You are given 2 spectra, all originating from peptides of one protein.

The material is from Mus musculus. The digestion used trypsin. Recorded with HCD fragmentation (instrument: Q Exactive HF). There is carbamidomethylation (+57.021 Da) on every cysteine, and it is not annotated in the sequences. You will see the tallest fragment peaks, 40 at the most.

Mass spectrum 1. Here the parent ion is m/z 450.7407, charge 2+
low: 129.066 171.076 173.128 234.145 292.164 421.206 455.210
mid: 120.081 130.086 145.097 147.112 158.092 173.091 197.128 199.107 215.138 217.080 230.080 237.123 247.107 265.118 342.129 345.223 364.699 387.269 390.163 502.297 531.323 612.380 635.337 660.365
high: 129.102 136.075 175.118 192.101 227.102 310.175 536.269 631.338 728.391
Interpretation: ATPEDLVR
Reliability: firm
Next best: none
Labelled peaks:
145.097 a_2
158.092 y_1-NH3
173.091 b_2
175.118 y_1
342.129 PED internal
364.699 y_6 2+
387.269 y_3
455.210 PEDL internal
502.297 y_4
631.338 y_5
728.391 y_6

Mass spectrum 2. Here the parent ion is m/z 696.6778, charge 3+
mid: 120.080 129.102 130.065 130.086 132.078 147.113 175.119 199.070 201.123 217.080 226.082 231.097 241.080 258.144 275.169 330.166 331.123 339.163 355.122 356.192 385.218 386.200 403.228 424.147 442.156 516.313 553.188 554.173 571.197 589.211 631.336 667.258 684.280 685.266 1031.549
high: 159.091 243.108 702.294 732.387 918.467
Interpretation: EENSELINQLWTDIQQK
Reliability: firm
Next best: none
Labelled peaks:
129.102 y_1-H2O
130.086 y_1-NH3
147.113 y_1
159.091 W immonium
199.070 SE-H2O internal
217.080 SE internal
231.097 a_2
241.080 b_2-H2O
243.108 NQ internal
258.144 y_2-NH3
275.169 y_2
330.166 SEL internal
331.123 ENS internal
355.122 b_3-H2O
356.192 INQ internal
385.218 y_3-H2O
386.200 y_3-NH3
403.228 y_3
442.156 b_4-H2O
516.313 y_4
571.197 b_5-H2O
589.211 b_5
631.336 y_5
684.280 b_6-H2O
685.266 b_6-NH3
702.294 b_6
732.387 y_6
918.467 y_7
1031.549 y_8

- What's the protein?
  Spindle and centriole-associated protein 1 (Spice1, Q8C804).

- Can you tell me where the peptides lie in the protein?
  ATPEDLVR (43-50), EENSELINQLWTDIQQK (212-228).

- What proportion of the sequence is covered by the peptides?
  Residue count: 25 covered of 860 total (3%).